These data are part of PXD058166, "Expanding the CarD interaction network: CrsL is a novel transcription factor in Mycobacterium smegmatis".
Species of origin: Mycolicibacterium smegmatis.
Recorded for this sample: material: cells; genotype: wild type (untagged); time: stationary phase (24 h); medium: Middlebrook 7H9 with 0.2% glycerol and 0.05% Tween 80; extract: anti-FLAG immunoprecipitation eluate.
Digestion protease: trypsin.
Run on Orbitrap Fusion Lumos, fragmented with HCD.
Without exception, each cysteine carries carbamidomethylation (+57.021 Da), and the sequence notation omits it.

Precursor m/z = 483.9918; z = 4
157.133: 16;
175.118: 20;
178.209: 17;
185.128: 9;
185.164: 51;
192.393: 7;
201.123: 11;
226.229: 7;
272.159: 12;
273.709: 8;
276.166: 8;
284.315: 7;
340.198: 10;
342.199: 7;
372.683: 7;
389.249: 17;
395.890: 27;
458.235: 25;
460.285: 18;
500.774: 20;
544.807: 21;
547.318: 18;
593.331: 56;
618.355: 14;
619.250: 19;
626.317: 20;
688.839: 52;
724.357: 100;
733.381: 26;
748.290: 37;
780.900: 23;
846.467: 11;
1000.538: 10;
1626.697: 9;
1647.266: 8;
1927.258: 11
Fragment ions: y1 +R at 175.118, y2 +T at 276.166, y3 +L at 389.249, y4 +A at 460.285, y5 +S at 547.318, y6 +A at 618.355, y7 +D at 733.381, y8 +I at 846.467, y11(2+) +GGK at 544.807, y12(2+) +P at 593.331, y12(3+) at 395.890, b5 at 619.250, b6 +E at 748.290, internal SAL at 272.159, internal PGGK at 340.198
Potential peptides: {"MDRSEEPGGKIDASALTR": "99%"}
Elemental formula: C78H133N25O30S; Theoretical neutral mass: 1931.9371 Da; Intensity explained: 42%; Backbone bonds with an ion: 11 of 17; Protein match: O-methyltransferase Omt (omt, I7GBD4); Residues: 1-18; Stretches of unproven order: M1-E5, G8-K10